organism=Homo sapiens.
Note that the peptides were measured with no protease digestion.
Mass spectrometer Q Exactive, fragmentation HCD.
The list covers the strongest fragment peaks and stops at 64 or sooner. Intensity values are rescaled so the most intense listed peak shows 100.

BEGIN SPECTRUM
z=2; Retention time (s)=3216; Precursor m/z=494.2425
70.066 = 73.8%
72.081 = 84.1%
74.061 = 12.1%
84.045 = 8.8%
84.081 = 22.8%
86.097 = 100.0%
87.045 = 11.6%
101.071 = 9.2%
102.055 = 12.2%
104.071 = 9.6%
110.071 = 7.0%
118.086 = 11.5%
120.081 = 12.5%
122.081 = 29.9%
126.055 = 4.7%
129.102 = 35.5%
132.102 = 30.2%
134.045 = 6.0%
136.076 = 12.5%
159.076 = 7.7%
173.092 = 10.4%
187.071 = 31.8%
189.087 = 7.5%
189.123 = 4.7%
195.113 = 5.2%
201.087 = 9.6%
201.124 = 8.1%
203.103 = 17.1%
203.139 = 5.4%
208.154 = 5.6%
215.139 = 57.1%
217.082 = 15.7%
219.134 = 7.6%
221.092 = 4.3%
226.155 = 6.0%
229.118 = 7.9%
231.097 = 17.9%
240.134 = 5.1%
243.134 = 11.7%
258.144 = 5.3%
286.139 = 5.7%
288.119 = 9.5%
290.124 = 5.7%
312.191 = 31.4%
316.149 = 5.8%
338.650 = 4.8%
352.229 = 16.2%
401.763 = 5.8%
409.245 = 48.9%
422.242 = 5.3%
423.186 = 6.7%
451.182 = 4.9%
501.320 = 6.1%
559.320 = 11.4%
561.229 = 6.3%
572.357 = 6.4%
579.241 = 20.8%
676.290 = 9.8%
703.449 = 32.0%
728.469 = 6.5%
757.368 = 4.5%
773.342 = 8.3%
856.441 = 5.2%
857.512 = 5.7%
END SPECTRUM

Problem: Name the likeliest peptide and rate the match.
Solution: TEGYQPPPV
Assignment confidence: 99%

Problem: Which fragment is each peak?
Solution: 118.086 y1+ | 215.139 y2+ | 312.191 y3+ | 409.245 y4+ | 231.097 b2+ | 288.119 b3+ | 451.182 b4+ | 579.241 b5+ | 676.290 b6+ | 773.342 b7+ | 561.229 b5-H2O+ | 74.061 a1+ | 203.103 a2+ | 423.186 a4+ | 159.076 internal EG-CO | 187.071 internal EG | 195.113 internal PP | 221.092 internal GY | 70.066 imm P | 72.081 imm V | 84.045 imm E-H2O | 101.071 imm Q | 102.055 imm E | 136.076 imm Y

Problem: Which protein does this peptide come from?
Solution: Putative synaptogyrin-2 like protein (A8MWL6), residues 214 to 222; it is shared, with other genes numbering 1.

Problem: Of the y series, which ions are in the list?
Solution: y1, y2, y3 and y4.